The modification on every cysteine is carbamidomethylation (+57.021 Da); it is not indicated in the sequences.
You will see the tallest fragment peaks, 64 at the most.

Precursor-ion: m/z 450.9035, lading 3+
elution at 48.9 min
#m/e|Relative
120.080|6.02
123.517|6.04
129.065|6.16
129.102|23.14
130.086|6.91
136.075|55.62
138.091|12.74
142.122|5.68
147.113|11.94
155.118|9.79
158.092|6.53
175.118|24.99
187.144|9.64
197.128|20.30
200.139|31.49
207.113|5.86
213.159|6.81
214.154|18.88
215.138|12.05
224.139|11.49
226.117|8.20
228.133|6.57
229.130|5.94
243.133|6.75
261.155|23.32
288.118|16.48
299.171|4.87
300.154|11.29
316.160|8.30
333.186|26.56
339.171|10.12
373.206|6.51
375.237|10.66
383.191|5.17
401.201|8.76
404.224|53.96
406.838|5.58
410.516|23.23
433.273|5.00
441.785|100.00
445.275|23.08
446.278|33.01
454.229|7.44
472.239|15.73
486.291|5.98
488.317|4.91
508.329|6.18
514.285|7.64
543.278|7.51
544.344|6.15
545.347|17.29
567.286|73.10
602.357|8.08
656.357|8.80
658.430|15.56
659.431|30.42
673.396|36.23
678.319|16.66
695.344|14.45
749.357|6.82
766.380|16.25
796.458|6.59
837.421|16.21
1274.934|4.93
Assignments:
- 175.118: y1
- 333.186: y3
- 404.224: y4
- 567.286: y5
- 695.344: y6
- 766.380: y7
- 837.421: y8
- 215.138: b2
- 401.201: b4
- 514.285: b5
- 656.357: b7
- 158.092: y1-17
- 229.130: y2-17
- 316.160: y3-17
- 678.319: y6-17
- 339.171: y6-18(2+)
- 749.357: y7-17
- 197.128: b2-18
- 383.191: b4-18
- 187.144: a2
- 373.206: a4
- 486.291: a5
- 288.118: int(TGE)
- 300.154: int(GEL)
- 136.075: Y immonium
Candidate sequences:
* ITGELAAQYASAR (99%)
PTMs: none; Theoretical neutral mass: 1349.6939 Da; Precursor error: -3.9 ppm; Intensity explained: 44%; Source protein: succinate dehydrogenase (sdhA, A0A060HMQ1); Residues: 398-410; Species: Nitrososphaera viennensis; Measured neutral mass: 1349.689 Da

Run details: Material from Nitrososphaera viennensis EN76 was analysed. The sample: strain: EN76; material: membrane protein complex (ammonia monooxygenase band); treatment: DSSO cross-linking; medium: freshwater medium with ammonium chloride and pyruvate, continuous culture; extract: DDM membrane extract, BN-PAGE band 7. Enzymatic digestion was performed using trypsin. The instrument in this experiment was Q Exactive HF; ions were fragmented by HCD.